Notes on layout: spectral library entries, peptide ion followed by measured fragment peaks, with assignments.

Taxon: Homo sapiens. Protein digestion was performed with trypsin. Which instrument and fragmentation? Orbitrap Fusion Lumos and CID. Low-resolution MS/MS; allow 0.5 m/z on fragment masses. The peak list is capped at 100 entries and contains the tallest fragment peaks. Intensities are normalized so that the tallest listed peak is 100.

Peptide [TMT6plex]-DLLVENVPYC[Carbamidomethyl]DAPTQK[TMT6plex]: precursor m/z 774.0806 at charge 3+
<343.04, 2.5>
<347.09, 1.0>
<351.85, 12.7> (y4^2)
<376.34, 5.5> (y1)
<387.32, 3.2> (y5^2)
<421.19, 2.2>
<457.60, 6.0>
<484.62, 1.6>
<491.24, 1.2>
<492.86, 2.5>
<504.36, 2.7> (y2)
<507.07, 19.1> (b7^2)
<524.96, 2.5> (y7^2)
<536.23, 8.3>
<537.20, 3.0>
<571.41, 4.5> (b3)
<572.34, 1.9> (b3 M+1)
<605.45, 2.7> (y3)
<607.26, 11.3>
<608.29, 4.7>
<625.27, 1.6>
<637.49, 1.0>
<643.47, 1.7>
<646.12, 10.2> (y9-H2O^2)
<646.94, 1.6>
<655.20, 100.0> (y9^2)
<670.48, 9.5> (b4)
<671.50, 5.0> (b4 M+1)
<684.50, 2.3> (y4-H2O)
<685.47, 1.5>
<702.50, 31.4> (y4)
<703.50, 12.8> (y4 M+1)
<704.66, 3.6>
<756.67, 1.1>
<757.69, 1.4>
<762.10, 1.4>
<762.75, 2.8>
<765.57, 1.2>
<799.57, 4.3> (b5)
<800.51, 3.3>
<801.67, 1.5>
<810.43, 5.1>
<826.39, 1.9>
<888.58, 5.2> (y6)
<889.51, 2.3> (y6 M+1)
<913.54, 9.3> (b6)
<914.57, 6.6> (b6 M+1)
<933.45, 1.3>
<994.70, 2.3> (b7-H2O)
<995.62, 2.4> (b7-NH3)
<1011.79, 1.4>
<1012.69, 53.6> (b7)
<1013.65, 47.4>
<1014.58, 3.7>
<1048.61, 2.0> (y7)
<1049.54, 1.9>
<1211.61, 1.0> (y8)
<1272.76, 1.4> (b9)
<1273.71, 2.4>
<1290.71, 1.1>
<1291.65, 1.6>
<1308.71, 12.3> (y9)
<1309.67, 15.9>
<1310.61, 1.7>
<1618.79, 2.4> (b12)
<1619.81, 9.6>
<1620.78, 1.4>
How sure: 0.99